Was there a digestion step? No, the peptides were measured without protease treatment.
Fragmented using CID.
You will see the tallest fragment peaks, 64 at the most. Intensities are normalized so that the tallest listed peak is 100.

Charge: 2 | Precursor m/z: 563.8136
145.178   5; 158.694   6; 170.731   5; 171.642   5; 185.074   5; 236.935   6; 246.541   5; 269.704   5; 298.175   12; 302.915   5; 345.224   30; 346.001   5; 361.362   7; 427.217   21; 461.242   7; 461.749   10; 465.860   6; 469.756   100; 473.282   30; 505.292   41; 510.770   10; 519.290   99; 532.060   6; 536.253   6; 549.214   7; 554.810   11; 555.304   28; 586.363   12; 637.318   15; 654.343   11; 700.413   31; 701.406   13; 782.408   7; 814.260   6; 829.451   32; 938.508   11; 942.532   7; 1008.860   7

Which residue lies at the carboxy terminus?
A = alanine.

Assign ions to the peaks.
345.224 -> y3+, 473.282 -> y4+, 586.363 -> y5+, 700.413 -> y6+, 829.451 -> y7+, 942.532 -> y8+, 298.175 -> b3+, 427.217 -> b4+, 654.343 -> b6+, 782.408 -> b7+, 938.508 -> b8+, 469.756 -> b8++, 519.290 -> b9++, 637.318 -> b6-NH3+, 461.242 -> b8-NH3++, 510.770 -> b9-NH3++, 554.810 -> precursor-H2O++, 555.304 -> precursor-NH3++

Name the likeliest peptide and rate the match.
SPIENIQRVA
Probability: 99%

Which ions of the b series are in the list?
b3, b4, b6, b7, b8 and b9.

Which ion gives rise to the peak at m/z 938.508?
The ion at m/z 938.508 is b8+, corresponding to the first 8 residues (SPIENIQR), charge 1+.

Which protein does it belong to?
Catenin beta-1 (CTNNB1, P35222), residues 605 to 614.